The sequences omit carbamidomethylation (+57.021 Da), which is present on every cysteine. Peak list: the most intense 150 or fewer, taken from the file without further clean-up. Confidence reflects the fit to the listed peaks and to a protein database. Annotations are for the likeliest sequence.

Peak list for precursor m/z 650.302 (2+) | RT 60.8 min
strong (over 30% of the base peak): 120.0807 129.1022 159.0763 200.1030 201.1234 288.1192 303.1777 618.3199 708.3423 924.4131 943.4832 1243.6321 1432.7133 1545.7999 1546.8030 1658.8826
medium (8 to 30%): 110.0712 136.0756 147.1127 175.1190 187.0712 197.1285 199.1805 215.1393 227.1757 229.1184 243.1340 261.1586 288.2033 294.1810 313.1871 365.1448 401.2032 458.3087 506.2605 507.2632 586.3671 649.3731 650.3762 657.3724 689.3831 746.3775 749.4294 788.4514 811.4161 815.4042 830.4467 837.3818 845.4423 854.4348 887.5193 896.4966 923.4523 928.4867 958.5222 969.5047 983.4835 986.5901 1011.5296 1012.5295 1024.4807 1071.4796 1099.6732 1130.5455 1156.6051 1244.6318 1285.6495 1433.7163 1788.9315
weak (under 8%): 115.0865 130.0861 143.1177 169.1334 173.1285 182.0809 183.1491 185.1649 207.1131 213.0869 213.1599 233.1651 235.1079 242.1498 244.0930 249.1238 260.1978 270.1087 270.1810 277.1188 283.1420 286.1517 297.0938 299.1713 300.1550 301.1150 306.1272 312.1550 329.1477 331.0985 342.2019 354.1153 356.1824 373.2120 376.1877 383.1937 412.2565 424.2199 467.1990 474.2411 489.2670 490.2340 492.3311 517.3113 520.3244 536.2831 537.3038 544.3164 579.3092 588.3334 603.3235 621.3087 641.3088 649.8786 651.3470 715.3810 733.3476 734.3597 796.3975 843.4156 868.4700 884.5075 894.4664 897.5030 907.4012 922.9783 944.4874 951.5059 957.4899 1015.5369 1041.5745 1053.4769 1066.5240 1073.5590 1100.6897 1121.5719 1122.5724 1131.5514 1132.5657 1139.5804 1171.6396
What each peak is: 120.08 immonium F, 175.12 y1, 201.12 a2, 229.12 b2, 376.19 b3, 474.24 y4, 621.31 y5, 708.34 y6, 837.38 y7, 907.40 y8-NH3, 924.41 y8, 1053.48 y9-H2O, 1071.48 y9
Top hit: DLFSESFNANR [99%]
Modified residues: none | Chemical formula: C56H82N16O20 | Bonds covered: 7 of 10 | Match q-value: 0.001 | Precursor neutral mass: 1298.589 Da | Stretches of unproven order: D1-L2, N8-N10
Probably mixed in: TGEILFEGRPLDSIDQR/3 at m/z 649.33, with 159.08 b2, 288.12 b3, 303.18 y2, 401.20 b4, 618.32 y5, 733.35 y6, 943.48 y8, 1156.61 y10, 1285.65 y11, 1432.71 y12, 1545.80 y13, 1658.88 y14

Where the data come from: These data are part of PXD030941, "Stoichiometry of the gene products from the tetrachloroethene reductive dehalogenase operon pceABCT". The protease used was trypsin. The data come from Orbitrap Exploris 480.